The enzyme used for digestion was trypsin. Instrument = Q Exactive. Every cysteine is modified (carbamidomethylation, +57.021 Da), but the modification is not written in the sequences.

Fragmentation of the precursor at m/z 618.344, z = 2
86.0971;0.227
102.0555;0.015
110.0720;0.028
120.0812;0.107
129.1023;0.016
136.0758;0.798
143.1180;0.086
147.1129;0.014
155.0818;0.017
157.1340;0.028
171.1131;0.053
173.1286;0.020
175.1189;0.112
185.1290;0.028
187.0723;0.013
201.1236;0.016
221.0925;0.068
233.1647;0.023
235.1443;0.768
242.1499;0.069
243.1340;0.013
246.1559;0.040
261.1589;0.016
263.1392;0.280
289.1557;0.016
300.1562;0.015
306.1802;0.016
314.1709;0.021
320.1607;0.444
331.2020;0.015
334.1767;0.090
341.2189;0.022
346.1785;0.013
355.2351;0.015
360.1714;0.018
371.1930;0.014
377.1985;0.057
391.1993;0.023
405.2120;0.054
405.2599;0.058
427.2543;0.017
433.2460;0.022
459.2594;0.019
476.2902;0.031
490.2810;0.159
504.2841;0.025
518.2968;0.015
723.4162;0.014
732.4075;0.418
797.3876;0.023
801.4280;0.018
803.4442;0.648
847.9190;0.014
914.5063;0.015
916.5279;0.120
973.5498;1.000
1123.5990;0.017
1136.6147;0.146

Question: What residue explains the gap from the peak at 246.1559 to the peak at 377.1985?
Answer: Measured gap 131.0426 versus residue mass 131.0405: a match to methionine (M).

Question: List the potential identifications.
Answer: VYGLALELMAR
Est. probability: 99%
Runners-up: none close

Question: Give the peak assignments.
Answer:
86.0971  immonium L/I
102.0555  immonium E
136.0758  immonium Y
143.1180  GL-CO internal
157.1340  LA-CO internal
171.1131  GL internal
175.1189  y(1)+
185.1290  LA internal
221.0925  YG internal
235.1443  a(2)+
242.1499  GLA internal
243.1340  LE internal
246.1559  y(2)+
263.1392  b(2)+
314.1709  ALE internal
320.1607  b(3)+
334.1767  YGL internal
355.2351  GLAL internal
360.1714  y(3)-NH3+
377.1985  y(3)+
405.2120  YGLA internal
427.2543  LALE internal
433.2460  b(4)+
476.2902  a(5)+
490.2810  y(4)+
504.2841  b(5)+
732.4075  y(6)+
803.4442  y(7)+
916.5279  y(8)+
973.5498  y(9)+
1136.6147  y(10)+

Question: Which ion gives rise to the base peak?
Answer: That peak, m/z 973.5498, is y(9)+: the last 9 residues (GLALELMAR), charge 1+.